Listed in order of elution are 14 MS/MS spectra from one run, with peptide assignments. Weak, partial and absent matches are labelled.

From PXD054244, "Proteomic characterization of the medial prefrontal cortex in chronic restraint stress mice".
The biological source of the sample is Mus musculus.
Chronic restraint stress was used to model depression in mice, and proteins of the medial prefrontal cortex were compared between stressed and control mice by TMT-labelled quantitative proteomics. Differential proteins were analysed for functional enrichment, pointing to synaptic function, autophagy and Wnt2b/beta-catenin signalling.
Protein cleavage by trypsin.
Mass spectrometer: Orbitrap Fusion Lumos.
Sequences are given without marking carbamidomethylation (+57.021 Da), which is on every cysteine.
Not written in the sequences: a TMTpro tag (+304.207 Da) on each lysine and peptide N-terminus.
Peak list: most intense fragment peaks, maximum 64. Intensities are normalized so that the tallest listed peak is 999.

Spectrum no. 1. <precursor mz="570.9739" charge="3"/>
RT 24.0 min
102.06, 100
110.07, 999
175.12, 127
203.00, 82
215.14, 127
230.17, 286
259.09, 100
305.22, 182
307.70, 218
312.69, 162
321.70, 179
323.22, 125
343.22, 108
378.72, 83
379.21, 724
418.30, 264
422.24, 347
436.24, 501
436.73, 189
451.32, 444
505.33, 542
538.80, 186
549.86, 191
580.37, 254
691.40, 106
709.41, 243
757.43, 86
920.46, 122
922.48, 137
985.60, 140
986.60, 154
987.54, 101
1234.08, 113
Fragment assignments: 110.07 [immonium H] | 379.21 [b4^2+] | 505.33 [b2] | 436.24 [b5^2+] | 451.32 [y1] | 418.30 [b1] | 580.37 [y2] | 709.41 [y3] | 305.22 [intact tag] | 321.70 [b3^2+] | 312.69 [b3-H2O^2+] | 691.40 [y3-H2O] | 102.06 [immonium E] | 259.09 [int(EE)] | 757.43 [b4]
Candidates, best first:
#1 LSHDNMEEK (firm)
Chemical formula: C60[13C]14H121N15[15N]4O24S
Calculated monoisotopic mass: 1709.8904 Da
Organism: Mus musculus
Precursor neutral mass: 1709.900 Da

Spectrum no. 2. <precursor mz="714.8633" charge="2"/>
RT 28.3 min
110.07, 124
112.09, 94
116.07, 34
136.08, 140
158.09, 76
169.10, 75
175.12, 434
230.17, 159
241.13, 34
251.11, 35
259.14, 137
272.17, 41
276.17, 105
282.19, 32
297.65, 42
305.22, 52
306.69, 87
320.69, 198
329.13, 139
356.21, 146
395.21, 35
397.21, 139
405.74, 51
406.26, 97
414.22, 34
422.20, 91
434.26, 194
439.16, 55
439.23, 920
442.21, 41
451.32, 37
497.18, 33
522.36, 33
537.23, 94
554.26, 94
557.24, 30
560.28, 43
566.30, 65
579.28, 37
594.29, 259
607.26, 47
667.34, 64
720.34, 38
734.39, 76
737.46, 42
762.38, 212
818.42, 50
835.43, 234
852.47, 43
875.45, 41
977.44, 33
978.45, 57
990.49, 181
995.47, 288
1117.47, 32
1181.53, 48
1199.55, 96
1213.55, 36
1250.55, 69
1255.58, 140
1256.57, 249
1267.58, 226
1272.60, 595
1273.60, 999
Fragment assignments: 439.23 [y3] | 175.12 [y1] | 995.47 [y8] | 594.29 [b2] | 835.43 [y7] | 762.38 [b4] | 434.26 [b1] | 990.49 [b6] | 136.08 [immonium Y] | 329.13 [int(CPA)] | 397.21 [int(PAID)] | 259.14 [y2-NH3] | 276.17 [y2] | 406.26 [a1] | 112.09 [immonium R-NH3] | 554.26 [y4] | 537.23 [y4-NH3] | 422.20 [y3-NH3] | 734.39 [a4] | 158.09 [y1-NH3] | 169.10 [int(PA)] | 566.30 [a2] | 667.34 [y5] | 978.45 [y8-NH3] | 305.22 [intact tag] | 818.42 [y7-NH3] | 560.28 [int(PAIDY)] | 442.21 [int(CPAI)]
Candidates, best first:
#1 ECPAIDYTR (firm)
Chemical formula: C55[13C]7H98N14[15N]2O20S
Calculated monoisotopic mass: 1427.7040 Da
Organism: Mus musculus
Precursor neutral mass: 1427.712 Da

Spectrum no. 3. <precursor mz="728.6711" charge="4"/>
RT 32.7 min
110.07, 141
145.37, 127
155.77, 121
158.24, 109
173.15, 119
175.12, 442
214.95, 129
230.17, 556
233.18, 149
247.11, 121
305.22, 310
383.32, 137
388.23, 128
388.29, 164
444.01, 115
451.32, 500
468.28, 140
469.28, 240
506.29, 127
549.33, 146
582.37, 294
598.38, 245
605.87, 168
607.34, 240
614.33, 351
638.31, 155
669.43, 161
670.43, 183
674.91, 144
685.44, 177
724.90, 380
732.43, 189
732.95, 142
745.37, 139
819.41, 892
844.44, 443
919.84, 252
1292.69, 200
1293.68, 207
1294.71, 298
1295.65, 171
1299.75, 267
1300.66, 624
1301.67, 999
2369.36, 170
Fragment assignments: 844.44 [y7] | 175.12 [y1] | 724.90 [y10^2+] | 614.33 [y5] | 305.22 [intact tag] | 607.34 [b3] | 732.43 [b8^2+] | 745.37 [y6] | 388.23 [y3] | 506.29 [b2]
Candidates, best first:
#1 SNTPIKVDGKDVMPEVNR (good)
Chemical formula: C108[13C]21H218N28[15N]6O38S
Calculated monoisotopic mass: 2910.6419 Da
Precursor neutral mass: 2910.655 Da

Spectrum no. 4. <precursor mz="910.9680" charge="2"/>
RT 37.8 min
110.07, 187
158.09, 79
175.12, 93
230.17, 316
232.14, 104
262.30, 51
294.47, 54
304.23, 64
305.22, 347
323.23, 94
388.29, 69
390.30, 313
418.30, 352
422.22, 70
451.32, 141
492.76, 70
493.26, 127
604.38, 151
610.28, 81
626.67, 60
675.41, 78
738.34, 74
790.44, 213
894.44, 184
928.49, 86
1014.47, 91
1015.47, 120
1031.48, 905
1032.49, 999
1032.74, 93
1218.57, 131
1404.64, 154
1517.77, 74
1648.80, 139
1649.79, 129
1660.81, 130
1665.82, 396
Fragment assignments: 1032.49 [y9 13C] | 1031.48 [y9] | 418.30 [b1] | 305.22 [intact tag] | 390.30 [a1] | 790.44 [b4] | 110.07 [immonium H] | 894.44 [y8] | 604.38 [b2] | 232.14 [y2] | 175.12 [y1] | 1014.47 [y9-NH3] | 610.28 [y5] | 158.09 [y1-NH3] | 675.41 [b3] | 738.34 [y6] | 422.22 [int(HGVQ)] | 492.76 [b6^2+]
Candidates, best first:
#1 LWADHGVQACFGR (firm)
Chemical formula: C75[13C]7H122N22[15N]2O21S
Calculated monoisotopic mass: 1819.9113 Da
Organism: Mus musculus
Precursor neutral mass: 1819.921 Da

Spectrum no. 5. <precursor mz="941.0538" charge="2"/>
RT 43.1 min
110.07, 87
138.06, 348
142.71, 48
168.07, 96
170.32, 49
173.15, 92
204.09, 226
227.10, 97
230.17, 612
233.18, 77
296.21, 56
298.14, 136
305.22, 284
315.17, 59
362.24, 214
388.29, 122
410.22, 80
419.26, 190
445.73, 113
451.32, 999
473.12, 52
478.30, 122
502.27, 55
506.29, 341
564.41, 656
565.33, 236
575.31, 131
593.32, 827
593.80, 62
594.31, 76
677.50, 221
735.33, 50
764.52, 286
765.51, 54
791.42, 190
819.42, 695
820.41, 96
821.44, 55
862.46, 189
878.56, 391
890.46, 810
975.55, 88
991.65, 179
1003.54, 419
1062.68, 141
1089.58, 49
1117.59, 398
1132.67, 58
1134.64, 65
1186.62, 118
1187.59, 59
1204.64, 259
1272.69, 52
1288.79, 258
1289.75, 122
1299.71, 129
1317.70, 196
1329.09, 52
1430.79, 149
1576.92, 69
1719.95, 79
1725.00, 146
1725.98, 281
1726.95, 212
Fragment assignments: 451.32 [y1] | 593.32 [b4] | 890.46 [b7] | 819.42 [b6] | 564.41 [y2] | 1003.54 [b8] | 1117.59 [b9] | 878.56 [y5] | 506.29 [b3] | 764.52 [y4] | 305.22 [intact tag] | 1288.79 [y9] | 565.33 [a4] | 677.50 [y3] | 362.24 [b1] | 1317.70 [b11] | 791.42 [a6] | 419.26 [b2] | 862.46 [a7] | 991.65 [y6] | 1430.79 [b12] | 1062.68 [y7] | 298.14 [int(PEA)] | 575.31 [b4-H2O] | 1299.71 [b11-H2O] | 478.30 [a3] | 1186.62 [b10-H2O] | 227.10 [int(PE)] | 975.55 [a8] | 315.17 [int(LNS)] | 1187.59 [b10-NH3]
Candidates, best first:
#1 GGSSPEALNSLLK (firm)
Chemical formula: C70[13C]14H143N17[15N]4O26
Calculated monoisotopic mass: 1880.0864 Da
Organism: Mus musculus
Precursor neutral mass: 1880.093 Da

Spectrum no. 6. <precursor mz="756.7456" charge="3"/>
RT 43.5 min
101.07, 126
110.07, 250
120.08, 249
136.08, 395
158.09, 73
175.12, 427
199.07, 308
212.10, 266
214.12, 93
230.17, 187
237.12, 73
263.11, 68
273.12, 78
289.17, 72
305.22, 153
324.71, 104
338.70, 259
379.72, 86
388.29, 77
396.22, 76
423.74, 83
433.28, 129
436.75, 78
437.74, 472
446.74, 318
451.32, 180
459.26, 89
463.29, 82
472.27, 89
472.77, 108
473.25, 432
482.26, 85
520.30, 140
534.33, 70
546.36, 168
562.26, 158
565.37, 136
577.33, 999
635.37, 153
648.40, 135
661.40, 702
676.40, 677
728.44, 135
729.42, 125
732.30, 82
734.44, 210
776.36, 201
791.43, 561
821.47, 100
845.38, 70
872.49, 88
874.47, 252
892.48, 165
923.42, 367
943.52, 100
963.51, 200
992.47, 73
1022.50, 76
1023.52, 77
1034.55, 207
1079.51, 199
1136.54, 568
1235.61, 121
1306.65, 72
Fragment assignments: 661.40 [b4] | 437.74 [y4-NH3^2+] | 136.08 [immonium Y] | 874.47 [y4-NH3] | 451.32 [y1] | 546.36 [b3] | 305.22 [intact tag] | 565.37 [y2] | 728.44 [y3] | 433.28 [b2] | 943.52 [b7] | 872.49 [b6]
Candidates, best first:
#1 AGIDPNAITYGYYNK (firm)
Chemical formula: C92[13C]14H160N20[15N]4O30
Calculated monoisotopic mass: 2267.2083 Da
Organism: Mus musculus
Precursor neutral mass: 2267.215 Da

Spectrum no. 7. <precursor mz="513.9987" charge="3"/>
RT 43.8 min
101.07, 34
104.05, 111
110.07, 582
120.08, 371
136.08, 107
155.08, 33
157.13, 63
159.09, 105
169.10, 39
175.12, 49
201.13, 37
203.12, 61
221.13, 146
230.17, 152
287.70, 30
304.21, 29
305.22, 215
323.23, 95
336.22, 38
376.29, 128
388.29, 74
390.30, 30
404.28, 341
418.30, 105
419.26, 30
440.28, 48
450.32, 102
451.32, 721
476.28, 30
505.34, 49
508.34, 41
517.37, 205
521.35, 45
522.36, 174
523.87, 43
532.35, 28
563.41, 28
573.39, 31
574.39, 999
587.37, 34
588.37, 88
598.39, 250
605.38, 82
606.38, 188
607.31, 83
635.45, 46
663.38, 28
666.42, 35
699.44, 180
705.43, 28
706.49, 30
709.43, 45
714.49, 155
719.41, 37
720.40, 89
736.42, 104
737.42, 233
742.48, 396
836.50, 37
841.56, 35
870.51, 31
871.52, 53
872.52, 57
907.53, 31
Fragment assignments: 574.39 [b3] | 451.32 [y1] | 742.48 [b5] | 120.08 [immonium F] | 404.28 [b1] | 598.39 [y2] | 305.22 [intact tag] | 517.37 [b2] | 699.44 [y3] | 714.49 [a5] | 376.29 [a1] | 169.10 [int(PA)] | 201.13 [int(VT)] | 841.56 [b6] | 155.08 [int(GP)]
Candidates, best first:
#1 VLGPAVTFK (firm)
Chemical formula: C61[13C]14H124N12[15N]4O17
Calculated monoisotopic mass: 1538.9681 Da
Organism: Mus musculus
Precursor neutral mass: 1538.974 Da
Likely interfering peptide: SLTMVALAK [z=3] - 505.34 [b2] | 522.36 [y2] | 606.38 [b3] | 635.45 [y3] | 737.42 [b4] | 836.50 [b5] | 907.53 [b6]

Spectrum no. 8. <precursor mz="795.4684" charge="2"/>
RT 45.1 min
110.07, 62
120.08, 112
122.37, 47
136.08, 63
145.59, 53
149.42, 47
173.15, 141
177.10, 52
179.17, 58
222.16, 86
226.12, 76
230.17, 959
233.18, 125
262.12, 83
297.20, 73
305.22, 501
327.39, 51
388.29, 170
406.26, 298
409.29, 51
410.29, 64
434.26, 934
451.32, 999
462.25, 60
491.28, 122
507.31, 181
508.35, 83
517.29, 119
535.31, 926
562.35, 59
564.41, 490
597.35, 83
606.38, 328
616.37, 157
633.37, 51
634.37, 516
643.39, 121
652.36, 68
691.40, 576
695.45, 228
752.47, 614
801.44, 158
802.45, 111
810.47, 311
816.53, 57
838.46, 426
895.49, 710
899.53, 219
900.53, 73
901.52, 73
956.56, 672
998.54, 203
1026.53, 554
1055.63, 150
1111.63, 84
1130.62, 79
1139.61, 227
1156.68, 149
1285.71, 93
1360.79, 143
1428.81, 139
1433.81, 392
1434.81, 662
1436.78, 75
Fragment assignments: 451.32 [y1] | 434.26 [b1] | 535.31 [b2] | 895.49 [b6] | 956.56 [y6] | 752.47 [y4] | 691.40 [b4] | 1026.53 [b7] | 634.37 [b3] | 305.22 [intact tag] | 564.41 [y2] | 838.46 [b5] | 606.38 [a3] | 810.47 [a5] | 406.26 [a1] | 695.45 [y3] | 1139.61 [b8] | 899.53 [y5] | 507.31 [a2] | 616.37 [b3-H2O] | 1055.63 [y7] | 1156.68 [y8] | 517.29 [b2-H2O] | 120.08 [immonium F] | 262.12 [int(GFG)]
Candidates, best first:
#1 ETVGFGMLK (firm)
Chemical formula: C60[13C]14H122N12[15N]4O19S
Calculated monoisotopic mass: 1588.9144 Da
Organism: Mus musculus
Precursor neutral mass: 1588.922 Da

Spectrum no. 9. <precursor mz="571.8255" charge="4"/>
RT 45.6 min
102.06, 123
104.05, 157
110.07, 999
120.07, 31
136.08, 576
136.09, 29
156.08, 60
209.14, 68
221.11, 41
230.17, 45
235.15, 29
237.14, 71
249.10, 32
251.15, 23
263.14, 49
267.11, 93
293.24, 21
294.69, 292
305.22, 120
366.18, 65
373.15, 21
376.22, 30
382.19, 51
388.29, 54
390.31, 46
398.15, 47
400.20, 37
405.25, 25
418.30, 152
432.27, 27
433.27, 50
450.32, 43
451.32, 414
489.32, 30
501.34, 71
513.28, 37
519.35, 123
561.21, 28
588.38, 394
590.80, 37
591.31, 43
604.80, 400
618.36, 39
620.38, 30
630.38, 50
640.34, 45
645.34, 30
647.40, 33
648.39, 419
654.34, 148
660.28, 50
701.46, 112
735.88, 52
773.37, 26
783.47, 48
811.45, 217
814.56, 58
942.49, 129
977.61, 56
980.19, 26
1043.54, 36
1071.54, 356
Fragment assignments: 110.07 [immonium H] | 136.08 [immonium Y] | 648.39 [b3] | 451.32 [y1] | 604.80 [b7^2+] | 588.38 [y2] | 1071.54 [b6] | 294.69 [y2^2+] | 811.45 [b4] | 104.05 [immonium M] | 418.30 [b1] | 654.34 [b8^2+] | 942.49 [b5] | 519.35 [b2] | 102.06 [immonium E] | 305.22 [intact tag] | 701.46 [y3] | 267.11 [int(EH)] | 237.14 [int(HV)] | 501.34 [b2-H2O] | 209.14 [int(HV-CO)] | 366.18 [int(EHV)] | 814.56 [y4] | 977.61 [y5] | 735.88 [b9^2+] | 630.38 [b3-H2O] | 263.14 [int(VY)] | 398.15 [int(MEH)] | 390.31 [a1] | 513.28 [int(HVYL)] | 400.20 [int(HVY)] | 1043.54 [a6] | 249.10 [int(EH-H2O)] | 489.32 [y5^2+] | 645.34 [b8-H2O^2+] | 376.22 [int(VYL)] | 235.15 [int(VY-CO)] | 561.21 [int(YMEH)] | 405.25 [y7^3+] | 251.15 [int(IH)]
Candidates, best first:
#1 ITEYMEHVYLIHK (firm)
Chemical formula: C94[13C]14H168N20[15N]4O27S
Calculated monoisotopic mass: 2283.2583 Da
Organism: Mus musculus
Precursor neutral mass: 2283.273 Da

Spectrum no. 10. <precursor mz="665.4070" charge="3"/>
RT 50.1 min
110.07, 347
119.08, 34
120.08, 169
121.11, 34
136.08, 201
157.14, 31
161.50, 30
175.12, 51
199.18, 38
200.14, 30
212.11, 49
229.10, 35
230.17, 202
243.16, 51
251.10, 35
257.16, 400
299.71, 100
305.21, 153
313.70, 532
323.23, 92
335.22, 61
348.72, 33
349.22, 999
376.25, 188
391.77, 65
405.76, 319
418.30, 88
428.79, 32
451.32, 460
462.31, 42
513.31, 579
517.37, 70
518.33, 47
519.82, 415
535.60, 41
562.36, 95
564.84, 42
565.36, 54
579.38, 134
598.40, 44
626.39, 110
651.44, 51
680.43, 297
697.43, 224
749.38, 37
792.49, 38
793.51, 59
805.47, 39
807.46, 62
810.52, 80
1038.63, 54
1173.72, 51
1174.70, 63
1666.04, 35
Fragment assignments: 349.22 [b4^2+] | 513.31 [b2] | 313.70 [b3^2+] | 451.32 [y1] | 519.82 [b7^2+] | 257.16 [b2^2+] | 110.07 [immonium H] | 405.76 [b5^2+] | 680.43 [y3] | 697.43 [b4] | 136.08 [immonium Y] | 376.25 [b1] | 305.21 [intact tag] | 579.38 [y2] | 626.39 [b3] | 562.36 [y2-NH3] | 810.52 [b5] | 793.51 [y4] | 1038.63 [b7] | 598.40 [a3]
Candidates, best first:
#1 AHLALIDYLTQK (firm)
Chemical formula: C80[13C]14H154N18[15N]4O24
Calculated monoisotopic mass: 1993.1857 Da
Precursor neutral mass: 1993.199 Da

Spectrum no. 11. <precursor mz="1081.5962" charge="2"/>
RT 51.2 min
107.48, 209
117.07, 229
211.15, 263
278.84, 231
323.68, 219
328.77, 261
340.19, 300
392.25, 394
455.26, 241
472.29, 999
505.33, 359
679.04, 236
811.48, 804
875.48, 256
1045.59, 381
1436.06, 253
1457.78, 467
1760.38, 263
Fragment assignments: 472.29 [y4] | 811.48 [y7] | 1457.78 [y13] | 392.25 [b1] | 1045.59 [y9] | 505.33 [b2] | 340.19 [int(PLE)] | 211.15 [int(PL)] | 455.26 [y4-NH3]
Candidates, best first:
#1 SLAEANNLSFPLEPLSR (good)
Chemical formula: C90[13C]7H157N23[15N]2O30
Calculated monoisotopic mass: 2161.1704 Da
Organism: Mus musculus
Precursor neutral mass: 2161.178 Da

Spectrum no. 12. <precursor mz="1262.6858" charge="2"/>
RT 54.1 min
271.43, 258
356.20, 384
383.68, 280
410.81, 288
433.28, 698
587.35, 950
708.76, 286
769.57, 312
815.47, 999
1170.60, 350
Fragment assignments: 815.47 [y7] | 587.35 [y5] | 433.28 [b1] | 356.20 [y3-NH3] | 1170.60 [b8]
Candidates, best first:
#1 QFSTSSIDLTPLDIDTLPTR (tentative)
Precursor neutral mass: 2523.357 Da

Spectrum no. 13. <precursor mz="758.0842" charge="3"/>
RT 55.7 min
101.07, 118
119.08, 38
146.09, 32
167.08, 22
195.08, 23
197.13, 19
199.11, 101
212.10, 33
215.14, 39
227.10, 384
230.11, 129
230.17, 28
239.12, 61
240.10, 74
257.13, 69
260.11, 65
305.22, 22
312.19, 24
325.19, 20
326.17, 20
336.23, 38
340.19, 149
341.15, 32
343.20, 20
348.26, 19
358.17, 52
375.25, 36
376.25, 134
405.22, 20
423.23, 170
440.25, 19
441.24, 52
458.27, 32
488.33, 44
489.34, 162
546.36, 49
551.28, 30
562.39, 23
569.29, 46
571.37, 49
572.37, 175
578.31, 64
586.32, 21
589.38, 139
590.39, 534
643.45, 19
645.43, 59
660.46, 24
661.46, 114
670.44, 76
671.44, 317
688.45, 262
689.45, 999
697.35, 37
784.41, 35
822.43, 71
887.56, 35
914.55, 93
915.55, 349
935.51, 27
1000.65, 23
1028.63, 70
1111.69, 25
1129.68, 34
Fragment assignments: 822.43 [b5] | 578.31 [b3] | 935.51 [b6] | 305.22 [intact tag]
Candidates, best first:
#1 SGEPFIILSGGLSYDTVGR (tentative)
Precursor neutral mass: 2271.231 Da
Likely interfering peptide: ALTVPELTQQVFDAK [z=3] - 489.34 [b2] | 590.39 [b3] | 689.45 [b4] | 915.55 [b6] | 1028.63 [b7] | 1129.68 [b8]

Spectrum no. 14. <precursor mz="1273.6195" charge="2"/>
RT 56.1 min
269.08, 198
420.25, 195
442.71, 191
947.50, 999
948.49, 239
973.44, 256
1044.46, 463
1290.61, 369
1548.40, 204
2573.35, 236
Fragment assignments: 947.50 [y9] | 1044.46 [b6] | 1290.61 [y12] | 973.44 [b5] | 420.25 [b1]
Candidates, best first:
#1 DCTEYAVLPMDGATLAEVMR (good)
Chemical formula: C102[13C]7H177N25[15N]2O36S3
Calculated monoisotopic mass: 2545.2187 Da
Organism: Mus musculus
Precursor neutral mass: 2545.224 Da